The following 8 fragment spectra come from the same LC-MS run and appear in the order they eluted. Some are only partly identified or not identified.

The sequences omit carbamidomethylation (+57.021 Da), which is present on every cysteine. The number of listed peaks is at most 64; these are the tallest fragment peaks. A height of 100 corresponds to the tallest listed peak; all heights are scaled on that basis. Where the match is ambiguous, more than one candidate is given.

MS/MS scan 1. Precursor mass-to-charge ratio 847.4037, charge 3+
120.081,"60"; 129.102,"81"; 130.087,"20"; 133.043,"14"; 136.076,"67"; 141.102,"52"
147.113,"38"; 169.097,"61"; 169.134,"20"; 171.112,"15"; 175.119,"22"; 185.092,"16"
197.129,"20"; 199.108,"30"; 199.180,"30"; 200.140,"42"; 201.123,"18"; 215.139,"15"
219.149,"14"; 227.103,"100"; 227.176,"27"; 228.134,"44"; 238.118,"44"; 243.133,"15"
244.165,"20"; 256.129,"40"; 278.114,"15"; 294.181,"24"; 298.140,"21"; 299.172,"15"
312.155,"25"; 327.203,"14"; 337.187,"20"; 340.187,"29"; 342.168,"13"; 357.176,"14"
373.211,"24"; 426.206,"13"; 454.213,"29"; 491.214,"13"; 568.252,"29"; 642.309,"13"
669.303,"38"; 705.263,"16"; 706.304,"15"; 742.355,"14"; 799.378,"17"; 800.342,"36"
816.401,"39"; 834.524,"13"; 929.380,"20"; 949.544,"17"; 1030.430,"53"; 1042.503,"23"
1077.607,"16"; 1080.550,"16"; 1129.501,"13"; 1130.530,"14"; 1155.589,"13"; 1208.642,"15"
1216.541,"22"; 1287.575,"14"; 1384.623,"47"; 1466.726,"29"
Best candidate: CKNLTQAPEIPASVTEMTNCFK isolated at M+1
Confidence: 99%
Alternative assignments: none
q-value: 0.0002; Source protein: Surface antigen, putative (TDE_2735, Q73J41); Residues the ladder does not order: C1-A7, P8-E9
Labelled peaks: 147.113 y1, 294.181 y2, 454.213 y3, 568.252 y4, 669.303 y5, 800.342 y6, 929.380 y7, 1030.430 y8, 1129.501 y9, 1216.541 y10, 1287.575 y11, 1384.623 y12, 816.401 b7, 1042.503 b9, 1155.589 b10, 129.102 y1-H2O, 130.087 y1-NH3, 799.378 b7-NH3, 133.043 a1, 238.118 int. PAS-H2O, 256.129 int. PAS, 298.140 int. APE, 340.187 int. PEI, 120.081 immonium F

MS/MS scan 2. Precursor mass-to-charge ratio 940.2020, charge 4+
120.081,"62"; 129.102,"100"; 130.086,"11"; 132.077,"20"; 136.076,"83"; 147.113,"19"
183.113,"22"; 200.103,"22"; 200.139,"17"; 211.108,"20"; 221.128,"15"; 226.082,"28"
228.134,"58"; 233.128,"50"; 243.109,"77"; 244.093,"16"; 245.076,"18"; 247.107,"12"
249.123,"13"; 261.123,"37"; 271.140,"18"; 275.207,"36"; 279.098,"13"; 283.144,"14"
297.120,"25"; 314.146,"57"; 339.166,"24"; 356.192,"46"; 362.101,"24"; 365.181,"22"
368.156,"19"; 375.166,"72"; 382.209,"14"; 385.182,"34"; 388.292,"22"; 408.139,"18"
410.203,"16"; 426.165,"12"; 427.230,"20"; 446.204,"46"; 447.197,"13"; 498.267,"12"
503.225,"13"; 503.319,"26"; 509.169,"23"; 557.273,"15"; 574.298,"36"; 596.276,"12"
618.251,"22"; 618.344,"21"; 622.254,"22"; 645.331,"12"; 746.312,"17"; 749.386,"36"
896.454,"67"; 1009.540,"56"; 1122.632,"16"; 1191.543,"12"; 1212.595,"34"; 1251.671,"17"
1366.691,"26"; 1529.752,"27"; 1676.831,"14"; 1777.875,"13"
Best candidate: INQAAPYNAKPYNQDQYTFYDEILFMDDIKK isolated at M+1
Confidence: 75%
Alternative assignments: INQAAPYN(deam)AKPYNQDQYTFYDEILFMDDIKK, 10%; INQAAPYNAKPYN(deam)QDQYTFYDEILFMDDIKK, 10%
Either deamidation, or the instrument picked a heavier isotope.
Source protein: Serine protease (TDE_1728, Q73LY4)
Labelled peaks for the leading candidate: 147.113 y1, 275.207 y2, 388.292 y3, 503.319 y4, 618.344 y5, 749.386 y6, 896.454 y7, 1009.540 y8, 1122.632 y9, 1251.671 y10, 1366.691 y11, 1529.752 y12, 1676.831 y13, 1777.875 y14, 228.134 b2, 356.192 b3, 427.230 b4, 498.267 b5, 129.102 y1-H2O, 130.086 y1-NH3, 211.108 b2-NH3, 339.166 b3-NH3, 410.203 b4-NH3, 200.139 a2, 200.103 int. QA, 221.128 int. TF-CO, 233.128 int. PY-CO, 243.109 int. NQ, 244.093 int. QD, 245.076 int. DE, 249.123 int. TF, 261.123 int. PY, 271.140 int. QAA, 279.098 int. YD, 314.146 int. NQA, 362.101 int. MDD, 375.166 int. PYN, 385.182 int. NQAA, 408.139 int. YDE, 426.165 int. FYD, 446.204 int. APYN, 503.225 int. PYNQ, 509.169 int. FMDD, 574.298 int. PYNAK, 618.251 int. PYNQD, 746.312 int. PYNQDQ, 120.081 immonium F, 136.076 immonium Y

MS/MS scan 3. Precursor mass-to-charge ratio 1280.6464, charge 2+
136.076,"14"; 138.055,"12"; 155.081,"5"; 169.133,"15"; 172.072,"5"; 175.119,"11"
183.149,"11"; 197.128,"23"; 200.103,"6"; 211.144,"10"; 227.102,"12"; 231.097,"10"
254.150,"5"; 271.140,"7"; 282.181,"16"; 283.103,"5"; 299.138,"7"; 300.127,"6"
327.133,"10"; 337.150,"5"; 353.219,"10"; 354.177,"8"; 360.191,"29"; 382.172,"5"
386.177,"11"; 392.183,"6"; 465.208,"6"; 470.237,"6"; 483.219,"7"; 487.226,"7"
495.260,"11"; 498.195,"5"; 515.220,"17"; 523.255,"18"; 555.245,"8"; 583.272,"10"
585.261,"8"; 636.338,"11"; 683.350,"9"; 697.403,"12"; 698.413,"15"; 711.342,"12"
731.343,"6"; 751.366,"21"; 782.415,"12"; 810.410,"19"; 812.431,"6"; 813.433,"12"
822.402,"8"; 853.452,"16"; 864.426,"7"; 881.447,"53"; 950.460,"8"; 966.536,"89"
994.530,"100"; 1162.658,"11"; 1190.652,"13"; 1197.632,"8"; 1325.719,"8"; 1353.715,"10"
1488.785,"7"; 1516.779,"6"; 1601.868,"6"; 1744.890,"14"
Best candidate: NDREPVVAIPVYYLDAQGNVTEP isolated at M+1
Confidence: 90%
Alternative assignments: none
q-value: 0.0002; Source protein: Lipoprotein (TDE_2211, Q73KK7); Residues the ladder does not order: N1-R3, P5-V6, P10-V11, L14-D15, A16-P23
Labelled peaks: 386.177 b3, 515.220 b4, 711.342 b6, 810.410 b7, 881.447 b8, 994.530 b9, 1190.652 b11, 1353.715 b12, 1516.779 b13, 1744.890 b15, 227.102 y2-H2O, 498.195 b4-NH3, 864.426 b8-NH3, 487.226 a4, 683.350 a6, 782.415 a7, 853.452 a8, 966.536 a9, 1162.658 a11, 1325.719 a12, 1488.785 a13, 271.140 int. GNV, 282.181 int. AIP, 300.127 int. QGN, 360.191 int. PVY, 392.183 int. YLD, 523.255 int. PVYY, 555.245 int. YYLD, 636.338 int. PVYYL, 751.366 int. PVYYLD, 136.076 immonium Y

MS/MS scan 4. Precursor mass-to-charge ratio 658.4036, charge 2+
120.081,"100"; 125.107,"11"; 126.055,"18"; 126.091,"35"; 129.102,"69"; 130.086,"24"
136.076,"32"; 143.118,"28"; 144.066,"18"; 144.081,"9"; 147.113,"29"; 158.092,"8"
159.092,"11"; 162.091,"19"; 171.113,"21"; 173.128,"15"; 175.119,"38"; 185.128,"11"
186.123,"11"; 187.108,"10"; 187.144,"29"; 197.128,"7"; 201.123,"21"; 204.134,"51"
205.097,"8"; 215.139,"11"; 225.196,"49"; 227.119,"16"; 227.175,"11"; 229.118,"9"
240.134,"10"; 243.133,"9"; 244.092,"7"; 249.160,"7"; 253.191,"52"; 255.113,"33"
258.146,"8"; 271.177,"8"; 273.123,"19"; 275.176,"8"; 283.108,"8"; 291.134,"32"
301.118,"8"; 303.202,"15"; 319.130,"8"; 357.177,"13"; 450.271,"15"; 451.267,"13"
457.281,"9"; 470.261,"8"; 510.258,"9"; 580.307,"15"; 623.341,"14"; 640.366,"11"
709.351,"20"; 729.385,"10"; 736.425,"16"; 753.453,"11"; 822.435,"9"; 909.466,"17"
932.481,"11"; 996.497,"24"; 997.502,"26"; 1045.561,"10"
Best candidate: (ac)-KNELLLIFVGK
Confidence: 70%
Alternative assignments: none
Labelled peaks: 147.113 y1, 204.134 y2, 303.202 y3, 450.271 y4, 171.113 b1, 640.366 b5, 753.453 b6, 129.102 y1-H2O, 130.086 y1-NH3, 186.123 y2-H2O, 187.108 y2-NH3, 510.258 b4-NH3, 623.341 b5-NH3, 736.425 b6-NH3, 143.118 a1, 357.177 int. NEL, 470.261 int. NELL, 120.081 immonium F

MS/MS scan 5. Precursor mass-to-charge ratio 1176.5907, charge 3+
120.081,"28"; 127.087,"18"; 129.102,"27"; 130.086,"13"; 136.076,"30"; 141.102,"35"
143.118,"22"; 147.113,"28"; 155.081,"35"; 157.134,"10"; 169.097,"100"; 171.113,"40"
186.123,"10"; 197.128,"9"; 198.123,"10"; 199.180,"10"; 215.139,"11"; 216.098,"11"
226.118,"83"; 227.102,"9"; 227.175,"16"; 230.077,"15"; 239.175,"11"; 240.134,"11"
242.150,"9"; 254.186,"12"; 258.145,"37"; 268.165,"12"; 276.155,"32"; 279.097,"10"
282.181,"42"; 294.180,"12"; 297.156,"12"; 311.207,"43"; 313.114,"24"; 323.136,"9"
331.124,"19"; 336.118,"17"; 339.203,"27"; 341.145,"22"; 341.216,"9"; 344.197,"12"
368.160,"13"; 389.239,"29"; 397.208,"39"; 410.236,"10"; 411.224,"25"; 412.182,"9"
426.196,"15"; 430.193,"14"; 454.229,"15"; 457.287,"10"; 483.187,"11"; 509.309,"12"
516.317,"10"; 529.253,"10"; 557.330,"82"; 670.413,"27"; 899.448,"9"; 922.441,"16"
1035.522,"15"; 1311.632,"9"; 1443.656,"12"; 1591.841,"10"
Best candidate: VAIGPAIDYGFYYDFELPRPINNDDLPAIEK isolated at M+2
Confidence: 85%
Alternative assignments: none
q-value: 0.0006; Source protein: Threonine--tRNA ligase (thrS, Q73NR2); Residues the ladder does not order: V1-A2, I3-G4, P5-A6, I7-L17, P18-D25, P27-A28
Labelled peaks: 147.113 y1, 276.155 y2, 389.239 y3, 557.330 y5, 670.413 y6, 1591.841 y14, 171.113 b2, 341.216 b4, 509.309 b6, 129.102 y1-H2O, 130.086 y1-NH3, 258.145 y2-H2O, 143.118 a2, 226.118 int. GPA, 242.150 int. AIG, 268.165 int. IGP, 282.181 int. PAI, 336.118 int. DYG, 339.203 int. AIGP, 368.160 int. YGF, 397.208 int. PAID, 411.224 int. PAIE, 483.187 int. DYGF, 120.081 immonium F, 136.076 immonium Y

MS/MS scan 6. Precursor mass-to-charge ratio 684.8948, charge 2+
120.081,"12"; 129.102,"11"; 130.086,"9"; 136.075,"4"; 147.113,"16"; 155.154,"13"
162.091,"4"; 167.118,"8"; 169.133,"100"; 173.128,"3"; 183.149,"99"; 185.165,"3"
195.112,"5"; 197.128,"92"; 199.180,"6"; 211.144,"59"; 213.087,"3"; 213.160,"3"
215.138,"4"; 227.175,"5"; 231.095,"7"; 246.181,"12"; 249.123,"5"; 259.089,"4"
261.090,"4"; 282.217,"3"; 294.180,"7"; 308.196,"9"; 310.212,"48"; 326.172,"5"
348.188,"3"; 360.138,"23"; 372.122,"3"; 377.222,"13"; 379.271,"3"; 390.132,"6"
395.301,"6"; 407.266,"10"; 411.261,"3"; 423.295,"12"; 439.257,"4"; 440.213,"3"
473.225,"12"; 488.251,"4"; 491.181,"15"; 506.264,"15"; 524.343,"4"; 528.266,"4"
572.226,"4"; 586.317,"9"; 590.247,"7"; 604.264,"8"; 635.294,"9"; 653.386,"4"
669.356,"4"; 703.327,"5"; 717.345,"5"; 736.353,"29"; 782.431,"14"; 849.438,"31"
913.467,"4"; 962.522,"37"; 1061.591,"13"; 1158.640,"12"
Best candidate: YKDTDLLILFK
Confidence: 60%
Alternative assignments: none
Labelled peaks: 147.113 y1, 294.180 y2, 407.266 y3, 736.353 b6, 849.438 b7, 962.522 b8, 129.102 y1-H2O, 130.086 y1-NH3, 120.081 immonium F, 136.075 immonium Y

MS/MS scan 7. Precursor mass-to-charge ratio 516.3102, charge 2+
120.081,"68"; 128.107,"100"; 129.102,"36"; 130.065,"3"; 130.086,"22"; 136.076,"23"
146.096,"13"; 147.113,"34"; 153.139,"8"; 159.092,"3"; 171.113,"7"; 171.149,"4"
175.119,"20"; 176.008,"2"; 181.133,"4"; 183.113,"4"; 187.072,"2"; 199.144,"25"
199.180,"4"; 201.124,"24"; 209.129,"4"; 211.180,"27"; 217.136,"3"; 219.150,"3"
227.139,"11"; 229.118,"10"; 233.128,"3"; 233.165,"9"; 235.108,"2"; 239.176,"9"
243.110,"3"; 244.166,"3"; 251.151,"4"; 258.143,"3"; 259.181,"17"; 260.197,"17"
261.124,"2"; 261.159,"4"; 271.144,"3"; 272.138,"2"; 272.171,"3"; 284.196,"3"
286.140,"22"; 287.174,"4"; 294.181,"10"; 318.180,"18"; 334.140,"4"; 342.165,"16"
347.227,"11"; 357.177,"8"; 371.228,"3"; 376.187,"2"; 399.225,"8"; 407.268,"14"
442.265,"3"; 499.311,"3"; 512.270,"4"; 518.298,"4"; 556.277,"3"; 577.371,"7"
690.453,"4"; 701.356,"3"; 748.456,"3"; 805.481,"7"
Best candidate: (ac)-LADIGLFLK
Confidence: 90%
Alternative assignments: none
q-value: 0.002; Source protein: ATP-dependent 6-phosphofructokinase (pfk, Q73RM4); Residues the ladder does not order: L1-A2
Labelled peaks: 147.113 y1, 260.197 y2, 407.268 y3, 577.371 y5, 690.453 y6, 805.481 y7, 227.139 b2, 342.165 b3, 512.270 b5, 129.102 y1-H2O, 130.086 y1-NH3, 209.129 b2-H2O, 128.107 a1, 199.144 a2, 171.113 int. IG, 187.072 int. AD, 201.124 int. DI-CO, 229.118 int. DI, 233.165 int. LF-CO, 261.159 int. LF, 284.196 int. IGL, 286.140 int. DIG, 318.180 int. GLF, 357.177 int. ADIG, 399.225 int. DIGL, 120.081 immonium F

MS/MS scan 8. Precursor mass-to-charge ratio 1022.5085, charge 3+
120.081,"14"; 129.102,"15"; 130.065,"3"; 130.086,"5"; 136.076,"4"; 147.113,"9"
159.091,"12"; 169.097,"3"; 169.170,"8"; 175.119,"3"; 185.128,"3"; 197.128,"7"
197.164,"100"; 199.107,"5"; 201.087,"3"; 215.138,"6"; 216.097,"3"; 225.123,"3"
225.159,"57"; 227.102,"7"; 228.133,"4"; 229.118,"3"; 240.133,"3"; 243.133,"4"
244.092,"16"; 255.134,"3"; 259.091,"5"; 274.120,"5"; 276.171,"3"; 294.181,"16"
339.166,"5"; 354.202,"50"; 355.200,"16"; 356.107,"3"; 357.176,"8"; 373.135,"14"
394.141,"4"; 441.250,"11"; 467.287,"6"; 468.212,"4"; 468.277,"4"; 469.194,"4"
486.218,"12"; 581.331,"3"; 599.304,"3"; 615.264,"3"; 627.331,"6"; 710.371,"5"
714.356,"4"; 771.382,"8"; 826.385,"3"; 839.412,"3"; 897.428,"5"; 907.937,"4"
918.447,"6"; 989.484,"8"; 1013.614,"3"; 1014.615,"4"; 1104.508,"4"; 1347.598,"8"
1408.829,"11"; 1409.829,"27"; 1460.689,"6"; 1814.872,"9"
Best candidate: (+26)-VVEINEELLDAPEKINEDAFGSWFFK
Confidence: 90%
Alternative assignments: none
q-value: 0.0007; Source protein: Glycine cleavage system H protein (gcvH, Q73M83); Residues the ladder does not order: V1-V2, L8-A11, P12-K14, N16-E17
Labelled peaks: 147.113 y1, 294.181 y2, 441.250 y3, 627.331 y4, 714.356 y5, 771.382 y6, 918.447 y7, 989.484 y8, 1104.508 y9, 1347.598 y11, 1460.689 y12, 1814.872 y15, 907.937 y15++, 225.159 b2, 354.202 b3, 467.287 b4, 581.331 b5, 710.371 b6, 839.412 b7, 129.102 y1-H2O, 130.086 y1-NH3, 276.171 y2-H2O, 197.164 a2, 169.097 int. AP, 199.107 int. PE-CO, 215.138 int. EI-CO, 216.097 int. NE-CO, 225.123 int. EI-H2O, 227.102 int. PE, 228.133 int. IN, 229.118 int. VE, 243.133 int. EI, 244.092 int. NE, 259.091 int. EE, 274.120 int. SW, 339.166 int. EIN-H2O, 355.200 int. PEK, 357.176 int. EIN, 373.135 int. NEE, 468.277 int. PEKI, 486.218 int. EINE, 120.081 immonium F, 159.091 immonium W

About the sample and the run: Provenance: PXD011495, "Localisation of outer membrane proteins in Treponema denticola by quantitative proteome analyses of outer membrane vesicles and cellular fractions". The biological material was derived from Treponema denticola ATCC 35405. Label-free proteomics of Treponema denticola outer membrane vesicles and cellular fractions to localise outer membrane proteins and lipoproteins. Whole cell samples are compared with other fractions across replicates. Sample details: strain: ATCC 35405. Peptides were generated by digestion with trypsin. MS instrument: Q Exactive.